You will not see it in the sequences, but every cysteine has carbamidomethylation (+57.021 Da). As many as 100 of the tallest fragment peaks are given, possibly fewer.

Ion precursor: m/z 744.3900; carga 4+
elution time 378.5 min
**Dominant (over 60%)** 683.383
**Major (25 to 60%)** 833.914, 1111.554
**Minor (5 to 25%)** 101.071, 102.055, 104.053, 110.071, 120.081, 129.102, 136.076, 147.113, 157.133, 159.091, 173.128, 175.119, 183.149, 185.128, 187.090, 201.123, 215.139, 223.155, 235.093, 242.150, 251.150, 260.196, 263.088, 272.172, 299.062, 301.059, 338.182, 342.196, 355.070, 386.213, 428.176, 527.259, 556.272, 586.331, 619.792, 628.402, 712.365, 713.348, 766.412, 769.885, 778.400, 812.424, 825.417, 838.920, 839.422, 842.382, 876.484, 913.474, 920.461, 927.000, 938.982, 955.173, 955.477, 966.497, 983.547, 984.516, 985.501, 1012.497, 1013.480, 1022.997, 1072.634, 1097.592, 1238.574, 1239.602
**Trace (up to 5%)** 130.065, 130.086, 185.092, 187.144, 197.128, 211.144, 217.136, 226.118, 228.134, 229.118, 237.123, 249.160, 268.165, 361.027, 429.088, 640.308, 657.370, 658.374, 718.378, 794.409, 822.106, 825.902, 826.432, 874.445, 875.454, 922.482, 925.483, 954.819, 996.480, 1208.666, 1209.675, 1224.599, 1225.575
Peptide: HLFEWELGVKPSDQPLLATEPSLNPR picked at isotope +1 (prob. 0.90)
Modified residues: none
Matched intensity: 54%
From protein: Actin-related protein T2 (ACTRT2, Q8TDY3)
Protein's organism: Homo sapiens
Order not shown by the fragments: H1-L2, F3-E4, K10-S12, P15-L16, S22-L23
Assigned peaks:
- 175.119: y1
- 272.172: y2
- 386.213: y3
- 586.331: y5
- 683.383: y6
- 342.196: y6++
- 812.424: y7
- 913.474: y8
- 984.516: y9
- 1097.592: y10
- 251.150: b2
- 527.259: b4
- 713.348: b5
- 842.382: b6
- 955.477: b7
- 1012.497: b8
- 1111.554: b9
- 712.365: b12++
- 769.885: b13++
- 833.914: b14++
- 938.982: b16++
- 794.409: y7-H2O
- 966.497: y9-H2O
- 223.155: a2
- 157.133: LA-CO internal
- 173.128: SL-CO internal
- 183.149: PL-CO internal
- 185.092: PS internal
- 185.128: LA internal
- 201.123: SL internal
- 211.144: PL internal
- 226.118: QP internal
- 228.134: LN internal
- 428.176: PSDQ internal
- 101.071: Imm-Q
- 102.055: Imm-E
- 110.071: Imm-H
- 120.081: Imm-F
- 159.091: Imm-W

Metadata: Material from Homo sapiens was analysed. Sample details: material: ejaculated spermatozoa. The digest was prepared with trypsin. Dissociation method: HCD.